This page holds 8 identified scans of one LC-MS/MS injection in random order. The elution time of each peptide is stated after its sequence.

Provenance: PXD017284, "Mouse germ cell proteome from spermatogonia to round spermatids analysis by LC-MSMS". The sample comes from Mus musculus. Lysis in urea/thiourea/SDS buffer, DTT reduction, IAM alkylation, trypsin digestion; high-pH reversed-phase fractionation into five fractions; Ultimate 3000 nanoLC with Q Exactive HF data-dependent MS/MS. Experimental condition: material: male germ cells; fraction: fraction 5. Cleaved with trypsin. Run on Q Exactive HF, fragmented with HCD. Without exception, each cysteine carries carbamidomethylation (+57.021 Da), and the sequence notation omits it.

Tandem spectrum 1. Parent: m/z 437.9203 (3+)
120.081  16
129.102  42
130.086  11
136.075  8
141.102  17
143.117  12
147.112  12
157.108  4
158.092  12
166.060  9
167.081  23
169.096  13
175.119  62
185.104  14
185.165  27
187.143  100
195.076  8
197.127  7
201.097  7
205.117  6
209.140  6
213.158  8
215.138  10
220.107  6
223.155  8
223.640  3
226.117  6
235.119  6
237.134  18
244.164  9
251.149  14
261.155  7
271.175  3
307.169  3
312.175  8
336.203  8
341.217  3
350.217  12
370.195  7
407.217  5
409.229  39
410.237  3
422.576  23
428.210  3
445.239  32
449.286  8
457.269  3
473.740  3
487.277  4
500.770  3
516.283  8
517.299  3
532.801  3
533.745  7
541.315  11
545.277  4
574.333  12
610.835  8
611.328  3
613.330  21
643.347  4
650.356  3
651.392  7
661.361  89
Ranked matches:
1. IVVHLHPAPSNK (99%)
Assigned peaks: 129.10 is y1-H2O, 445.24 is y4, 185.17 is a2, 613.33 is y6, 350.22 is b6^2+, 147.11 is y1, 130.09 is y1-NH3, 449.29 is b4, 213.16 is b2, 336.20 is internal VVH, 261.16 is y2, 487.28 is internal VHLH, 500.77 is y9^2+, 307.17 is y6^2+, 517.30 is b10-H2O^2+, 428.21 is y4-NH3
tR = 23.2 min

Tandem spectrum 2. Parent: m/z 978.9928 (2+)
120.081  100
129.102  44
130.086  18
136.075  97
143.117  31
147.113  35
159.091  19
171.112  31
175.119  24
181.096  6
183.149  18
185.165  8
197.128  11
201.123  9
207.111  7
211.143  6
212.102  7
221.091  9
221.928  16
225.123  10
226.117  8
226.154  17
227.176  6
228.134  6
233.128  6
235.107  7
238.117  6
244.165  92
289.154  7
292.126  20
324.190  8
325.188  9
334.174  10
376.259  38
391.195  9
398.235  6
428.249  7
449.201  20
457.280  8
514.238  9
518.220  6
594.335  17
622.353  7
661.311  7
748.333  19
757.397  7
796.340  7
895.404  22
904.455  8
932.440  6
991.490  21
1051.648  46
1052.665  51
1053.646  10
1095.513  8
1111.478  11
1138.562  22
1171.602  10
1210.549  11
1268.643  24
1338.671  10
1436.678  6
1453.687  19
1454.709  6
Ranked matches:
1. VAYGIDSLFSFYHNVPK (99%)
Assigned peaks: 120.08 is Imm-F, 136.08 is Imm-Y, 244.17 is y2, 129.10 is y1-H2O, 147.11 is y1, 143.12 is a2, 171.11 is b2, 1138.56 is y9, 991.49 is y8, 449.20 is internal YGID, 292.13 is internal AYG, 1453.69 is y12, 130.09 is y1-NH3, 594.34 is y5, 226.15 is y2-H2O, 197.13 is internal VP, 1338.67 is y11, 334.17 is b3, 514.24 is internal YHNV, 391.20 is b4, 221.09 is internal YG, 201.12 is internal SL, 457.28 is y4, 904.46 is y7, 757.40 is y6, 207.11 is internal AY-CO, 235.11 is internal AY, 1436.68 is y12-NH3
tR = 80.4 min

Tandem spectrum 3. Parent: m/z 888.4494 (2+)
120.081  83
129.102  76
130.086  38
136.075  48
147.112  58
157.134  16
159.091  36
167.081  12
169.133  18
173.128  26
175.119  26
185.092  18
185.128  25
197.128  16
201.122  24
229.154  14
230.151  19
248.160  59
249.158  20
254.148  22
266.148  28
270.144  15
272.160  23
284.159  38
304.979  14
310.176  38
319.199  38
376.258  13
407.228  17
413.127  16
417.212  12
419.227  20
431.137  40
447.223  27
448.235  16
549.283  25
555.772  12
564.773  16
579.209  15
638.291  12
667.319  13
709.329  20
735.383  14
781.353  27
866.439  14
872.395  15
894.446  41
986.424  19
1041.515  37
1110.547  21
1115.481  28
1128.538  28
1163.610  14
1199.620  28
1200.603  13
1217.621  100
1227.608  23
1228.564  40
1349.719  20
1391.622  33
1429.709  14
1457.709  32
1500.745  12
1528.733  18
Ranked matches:
1. RFESFNLFSVTEATK (99%)
Assigned peaks: 120.08 is Imm-F, 129.10 is y1-H2O, 248.16 is y2, 147.11 is y1, 894.45 is b7, 130.09 is y1-NH3, 319.20 is y3, 1041.52 is b8, 1457.71 is b12, 1128.54 is b9, 1199.62 is a10, 781.35 is b6, 549.28 is y5, 1227.61 is b10, 1110.55 is b9-H2O, 230.15 is y2-H2O, 1528.73 is b13, 564.77 is b9^2+, 448.24 is y4, 1429.71 is a12, 735.38 is y7, 667.32 is b5, 1500.75 is a13, 555.77 is b9-H2O^2+
tR = 75.2 min

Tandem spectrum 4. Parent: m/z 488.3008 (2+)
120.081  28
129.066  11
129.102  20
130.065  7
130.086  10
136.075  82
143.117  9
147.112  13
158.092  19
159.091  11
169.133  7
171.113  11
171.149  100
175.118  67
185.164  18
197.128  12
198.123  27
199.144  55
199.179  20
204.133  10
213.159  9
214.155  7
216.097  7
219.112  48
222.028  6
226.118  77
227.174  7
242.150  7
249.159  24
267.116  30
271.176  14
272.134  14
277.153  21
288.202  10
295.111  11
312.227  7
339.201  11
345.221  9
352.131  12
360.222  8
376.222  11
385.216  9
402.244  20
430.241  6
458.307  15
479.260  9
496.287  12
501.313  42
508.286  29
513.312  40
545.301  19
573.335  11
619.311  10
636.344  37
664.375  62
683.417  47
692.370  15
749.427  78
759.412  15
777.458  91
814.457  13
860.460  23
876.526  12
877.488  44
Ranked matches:
1. VVLYVLNR (99%)
Assigned peaks: 171.15 is a2, 777.46 is y6, 136.08 is Imm-Y, 175.12 is y1, 664.38 is y5, 199.14 is b2, 501.31 is y4, 402.24 is y3, 158.09 is y1-NH3, 272.13 is y2-NH3, 876.53 is y7, 376.22 is internal VLY, 385.22 is y3-NH3, 312.23 is b3
Apparently also in the isolation window: YMGIPQIR (2+, m/z 489.26): 288.20 is y2, 295.11 is b2, 352.13 is b3, 513.31 is y4, 683.42 is y6, 814.46 is y7
tR = 56.4 min

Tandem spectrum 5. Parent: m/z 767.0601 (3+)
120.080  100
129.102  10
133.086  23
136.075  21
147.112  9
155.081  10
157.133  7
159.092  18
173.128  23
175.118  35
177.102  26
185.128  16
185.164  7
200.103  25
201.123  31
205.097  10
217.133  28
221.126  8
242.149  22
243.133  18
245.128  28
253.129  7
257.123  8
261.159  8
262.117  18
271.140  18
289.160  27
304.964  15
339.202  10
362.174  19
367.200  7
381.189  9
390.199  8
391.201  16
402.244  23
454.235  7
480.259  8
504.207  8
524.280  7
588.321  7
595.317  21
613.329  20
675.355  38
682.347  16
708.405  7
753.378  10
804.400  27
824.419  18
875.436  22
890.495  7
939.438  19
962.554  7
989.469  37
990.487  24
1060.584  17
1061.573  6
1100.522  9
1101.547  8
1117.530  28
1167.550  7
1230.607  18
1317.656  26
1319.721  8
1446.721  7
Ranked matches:
1. QAALSAALQQSLQNAESWINR (99%)
Assigned peaks: 675.36 is y5, 989.47 is y8, 175.12 is y1, 1117.53 is y9, 804.40 is y6, 289.16 is y2, 1317.66 is y11, 200.10 is b2, 402.24 is y3, 875.44 is y7, 595.32 is b7-H2O, 613.33 is b7, 271.14 is b3, 159.09 is Imm-W, 1230.61 is y10, 1100.52 is y9-NH3, 708.41 is b8-H2O, 454.24 is b5-NH3, 524.28 is b6-H2O, 253.13 is b3-H2O, 367.20 is b4-NH3, 588.32 is y4
tR = 85.7 min

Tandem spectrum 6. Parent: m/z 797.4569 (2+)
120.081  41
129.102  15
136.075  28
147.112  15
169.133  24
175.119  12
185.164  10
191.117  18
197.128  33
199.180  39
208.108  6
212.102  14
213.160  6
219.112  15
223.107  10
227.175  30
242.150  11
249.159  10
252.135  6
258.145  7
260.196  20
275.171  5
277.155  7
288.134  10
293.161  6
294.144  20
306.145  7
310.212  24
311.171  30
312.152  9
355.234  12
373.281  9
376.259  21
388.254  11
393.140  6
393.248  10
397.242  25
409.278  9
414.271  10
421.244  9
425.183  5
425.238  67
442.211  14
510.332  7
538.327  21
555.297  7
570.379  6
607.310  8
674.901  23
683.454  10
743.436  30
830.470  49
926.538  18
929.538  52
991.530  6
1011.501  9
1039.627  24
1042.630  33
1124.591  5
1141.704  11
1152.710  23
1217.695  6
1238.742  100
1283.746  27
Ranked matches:
1. NPVMILNELRPGLK (99%)
Assigned peaks: 311.17 is b3, 1283.75 is y11, 397.24 is y4-NH3, 1039.63 is y9, 1152.71 is y10, 260.20 is y2, 294.14 is b3-NH3, 926.54 is y8, 147.11 is y1, 129.10 is y1-H2O, 212.10 is b2, 442.21 is b4, 414.27 is y4, 683.45 is y6, 555.30 is b5, 293.16 is b3-H2O, 570.38 is y5, 425.18 is b4-NH3
tR = 72.3 min

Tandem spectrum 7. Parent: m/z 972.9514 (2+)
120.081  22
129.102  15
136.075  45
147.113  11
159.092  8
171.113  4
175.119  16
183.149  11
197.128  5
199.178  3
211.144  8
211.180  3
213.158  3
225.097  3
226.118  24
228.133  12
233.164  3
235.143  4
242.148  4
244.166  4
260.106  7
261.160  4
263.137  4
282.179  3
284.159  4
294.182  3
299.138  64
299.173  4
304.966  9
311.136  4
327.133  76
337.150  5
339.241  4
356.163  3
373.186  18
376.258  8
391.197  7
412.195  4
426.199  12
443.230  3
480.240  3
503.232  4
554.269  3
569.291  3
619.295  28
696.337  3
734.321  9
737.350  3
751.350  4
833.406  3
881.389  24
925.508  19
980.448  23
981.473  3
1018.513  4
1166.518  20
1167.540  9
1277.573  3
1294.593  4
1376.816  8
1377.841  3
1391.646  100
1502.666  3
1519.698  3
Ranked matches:
1. YYVQPQWVFDCVNAR (99%)
Assigned peaks: 1391.65 is y11, 327.13 is b2, 299.14 is a2, 136.08 is Imm-Y, 619.30 is y5, 226.12 is internal QP, 881.39 is y7, 980.45 is y8, 120.08 is Imm-F, 1166.52 is y9, 175.12 is y1, 426.20 is b3, 228.13 is internal VQ, 734.32 is y6, 159.09 is Imm-W, 391.20 is internal YVQ, 260.11 is internal CV, 1294.59 is y10, 412.20 is internal PQW, 263.14 is internal YV, 751.35 is y12-H2O^2+, 235.14 is internal YV-CO, 1502.67 is y12-NH3, 1277.57 is y10-NH3, 1519.70 is y12, 696.34 is y11^2+
tR = 77.2 min

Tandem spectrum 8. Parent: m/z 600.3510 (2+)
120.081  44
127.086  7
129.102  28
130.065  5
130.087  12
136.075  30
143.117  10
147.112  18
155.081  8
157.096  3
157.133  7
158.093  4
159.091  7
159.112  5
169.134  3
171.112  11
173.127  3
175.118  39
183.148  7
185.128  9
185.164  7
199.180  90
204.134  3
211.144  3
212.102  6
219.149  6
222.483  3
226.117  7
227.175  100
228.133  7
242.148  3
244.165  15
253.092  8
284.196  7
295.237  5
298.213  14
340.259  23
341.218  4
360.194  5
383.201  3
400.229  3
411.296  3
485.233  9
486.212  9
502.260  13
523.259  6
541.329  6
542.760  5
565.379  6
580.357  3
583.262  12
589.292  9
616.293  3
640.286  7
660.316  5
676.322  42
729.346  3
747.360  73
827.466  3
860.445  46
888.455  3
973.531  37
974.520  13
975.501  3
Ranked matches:
1. LLLLASSPTER (99%)
Assigned peaks: 227.18 is b2, 199.18 is a2, 747.36 is y7, 860.45 is y8, 676.32 is y6, 175.12 is y1, 973.53 is y9, 340.26 is b3, 298.21 is internal LLA, 502.26 is y4, 589.29 is y5, 485.23 is y4-NH3, 185.13 is internal LA, 157.13 is internal LA-CO, 158.09 is y1-NH3, 411.30 is internal LLLA, 729.35 is y7-H2O
tR = 56.5 min